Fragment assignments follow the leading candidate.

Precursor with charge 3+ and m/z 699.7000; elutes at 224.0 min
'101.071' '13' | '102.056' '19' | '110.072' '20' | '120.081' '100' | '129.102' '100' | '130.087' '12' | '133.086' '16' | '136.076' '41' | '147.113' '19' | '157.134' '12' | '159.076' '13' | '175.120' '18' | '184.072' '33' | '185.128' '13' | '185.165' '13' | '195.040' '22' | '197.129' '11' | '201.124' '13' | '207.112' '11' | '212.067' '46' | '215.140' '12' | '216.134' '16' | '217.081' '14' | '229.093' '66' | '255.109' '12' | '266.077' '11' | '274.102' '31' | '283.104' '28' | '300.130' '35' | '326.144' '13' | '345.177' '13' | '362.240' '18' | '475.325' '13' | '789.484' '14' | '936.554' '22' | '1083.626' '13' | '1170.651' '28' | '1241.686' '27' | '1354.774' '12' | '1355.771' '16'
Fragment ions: 120.081 immonium F; 129.102 y1-H2O; 229.093 b2; 212.067 b2-NH3; 300.130 b3; 274.102 internal-SEG; 1170.651 y10; 283.104 b3-NH3; 1241.686 y11; 936.554 y8; 147.113 y1; 102.056 immonium E; 362.240 y3; 216.134 internal-SK; 1355.771 y12 13C; 789.484 y7; 217.081 internal-SE; 201.124 internal-SL; 1083.626 y9; 159.076 internal-AS; 185.128 internal-LA; 475.325 y4; 157.134 internal-LA-CO; 1354.774 y12; 130.087 y1-NH3
Proposed sequence: NNAASEGVLASFFNSLLSKK - fairly confident, 90%
Mods: none
Chemical formula: C93H149N25O30
Monoisotopic mass: 2096.0902 Da
Backbone bonds with an ion: 11 of 19
Source protein: Cytoplasmic dynein 1 light intermediate chain 2 (DYNC1LI2, O43237)
Position in protein: 421-440
Observed mass: 2096.078 Da
Residues the ladder does not order: A4-V8, N14-L16, S18-K19

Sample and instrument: Material from Homo sapiens was analysed. Conditions of this sample: material: peripheral blood mononuclear cells; treatment: inflammatory stimulation plus dexamethasone; extract: cytoplasmic proteins. Digestion of the proteins employed trypsin. These are HCD spectra.